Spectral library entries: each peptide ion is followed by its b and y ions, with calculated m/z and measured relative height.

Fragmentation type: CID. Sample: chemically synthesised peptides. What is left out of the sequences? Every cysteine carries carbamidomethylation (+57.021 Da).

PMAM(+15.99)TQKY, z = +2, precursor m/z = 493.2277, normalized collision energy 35
182.081 23 y1
229.101 36 b2
300.138 10 b3
310.176 18 y2
379.181 2 y6(2+)
402.691 18 b7(2+)
438.235 10 y3
444.701 5 y7(2+)
447.173 23 b4
539.282 12 y4
548.221 7 b5
676.279 56 b6
686.318 10 y5
757.355 100 y6
804.374 26 b7
888.395 20 y7

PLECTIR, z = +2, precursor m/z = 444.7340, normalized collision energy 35
175.119 6 y1
211.144 21 b2
288.203 2 y2
340.187 10 b3
389.251 6 y3
396.208 3 y6(2+)
500.217 2 b4
549.281 26 y4
601.265 2 b5
678.324 100 y5
714.349 2 b6
791.408 25 y6

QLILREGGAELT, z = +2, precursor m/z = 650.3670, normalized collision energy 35
233.150 7 y2
242.150 4 b2
355.234 9 b3
362.192 5 y3
416.712 2 y8(2+)
468.318 4 b4
469.775 4 b9(2+)
490.251 4 y5
529.796 4 y10(2+)
534.296 52 b10(2+)
547.272 5 y6
586.338 5 y11(2+)
590.838 100 b11(2+)
624.419 7 b5
676.315 4 y7
753.462 5 b6
810.483 9 b7
832.416 16 y8
867.505 5 b8
938.542 12 b9
945.500 18 y9
1058.584 12 y10
1067.584 23 b10

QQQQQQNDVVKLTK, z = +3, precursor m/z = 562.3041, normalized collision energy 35
257.124 14 b2
344.242 7 y6(2+)
361.245 7 y3
385.183 14 b3
401.755 14 y7(2+)
458.777 43 y8(2+)
489.340 7 y4
513.242 7 b4
522.806 93 y9(2+)
586.835 100 y10(2+)
588.408 21 y5
650.865 100 y11(2+)
687.476 7 y6
714.894 71 y12(2+)
769.900 7 b13(2+)
916.546 7 y8